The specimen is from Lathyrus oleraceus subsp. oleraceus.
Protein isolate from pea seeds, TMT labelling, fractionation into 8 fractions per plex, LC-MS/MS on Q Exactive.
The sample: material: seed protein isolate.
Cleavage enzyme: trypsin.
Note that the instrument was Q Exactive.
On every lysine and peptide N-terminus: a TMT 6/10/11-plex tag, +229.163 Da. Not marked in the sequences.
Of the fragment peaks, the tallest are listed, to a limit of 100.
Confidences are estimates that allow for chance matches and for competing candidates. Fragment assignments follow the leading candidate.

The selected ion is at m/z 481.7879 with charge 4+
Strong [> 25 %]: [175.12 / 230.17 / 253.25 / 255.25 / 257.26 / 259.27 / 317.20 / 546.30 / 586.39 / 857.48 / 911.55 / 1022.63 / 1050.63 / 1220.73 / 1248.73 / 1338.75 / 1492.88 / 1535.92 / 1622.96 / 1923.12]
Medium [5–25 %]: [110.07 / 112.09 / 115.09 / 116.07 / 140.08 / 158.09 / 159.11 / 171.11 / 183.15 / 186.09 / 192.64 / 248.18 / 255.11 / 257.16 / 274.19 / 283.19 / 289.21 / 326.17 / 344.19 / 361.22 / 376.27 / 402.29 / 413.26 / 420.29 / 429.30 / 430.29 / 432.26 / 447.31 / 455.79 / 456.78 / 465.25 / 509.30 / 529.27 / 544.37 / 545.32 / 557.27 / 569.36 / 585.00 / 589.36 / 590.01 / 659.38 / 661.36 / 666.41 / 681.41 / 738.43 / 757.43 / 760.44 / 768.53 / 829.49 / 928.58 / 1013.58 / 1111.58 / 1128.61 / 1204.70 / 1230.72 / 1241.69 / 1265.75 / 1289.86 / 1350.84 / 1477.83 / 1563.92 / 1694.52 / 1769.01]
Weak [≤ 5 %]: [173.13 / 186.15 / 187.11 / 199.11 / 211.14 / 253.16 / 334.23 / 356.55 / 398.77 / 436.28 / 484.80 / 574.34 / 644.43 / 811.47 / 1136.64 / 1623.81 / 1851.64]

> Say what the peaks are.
{"y1": 175.12, "y2": 274.19, "y3": 361.22, "y4": 432.26, "y5": 546.30, "y6": 659.38, "y7": 760.44, "y8": 857.48, "y9": 1013.58, "y10": 1128.61, "y11": 1241.69, "y12": 1338.75, "b1": 317.20, "b2": 430.29, "b3": 586.39, "b5^2+": 398.77, "b6": 911.55, "b7^3+": 356.55, "b9": 1265.75, "b11": 1492.88, "b12": 1563.92, "y1-17": 158.09, "y2-17": 257.16, "y3-17": 344.19, "y5-17": 529.27, "y10-17": 1111.58, "y12-17^2+": 661.36, "y13-17": 1477.83, "b3-17": 569.36, "b4-17": 666.41, "b7-17": 1050.63, "b8-17^2+": 574.34, "b9-17": 1248.73, "b10-17^2+": 681.41, "b11-17^2+": 738.43, "a1": 289.21, "a2": 402.29, "a12": 1535.92, "internal SV-28": 159.11, "internal PT-28": 171.11, "internal PL-28": 183.15, "internal NA": 186.09, "internal SV": 187.11, "internal PT": 199.11, "internal PL": 211.14, "internal PLD": 326.17, "imm(R-17)": 112.09, "cleaved tag": 230.17}

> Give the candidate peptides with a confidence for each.
SIRPLDRPTINASVR
Conf.: very high, 99%